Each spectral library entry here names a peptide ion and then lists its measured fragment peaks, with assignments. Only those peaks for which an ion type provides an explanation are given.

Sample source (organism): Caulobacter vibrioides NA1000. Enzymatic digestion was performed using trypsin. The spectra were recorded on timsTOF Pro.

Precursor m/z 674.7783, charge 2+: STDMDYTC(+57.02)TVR
286.104 29 b3-H2O
304.113 58 b3
362.102 16 internal DMD
535.265 47 y4
550.180 37 b5
636.312 98 y5
799.379 87 y6
814.294 29 b7
914.399 100 y7
1045.444 36 y8
1160.479 56 y9
ID confidence: 99%

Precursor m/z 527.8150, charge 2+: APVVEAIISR
268.167 11 b3
300.153 13 internal VEA
367.239 8 b4
375.233 13 y3
488.322 6 y4
492.295 24 y9^2
496.276 11 b5
559.354 59 y5
688.400 100 y6
787.463 75 y7
886.529 35 y8
983.588 60 y9
ID confidence: 99%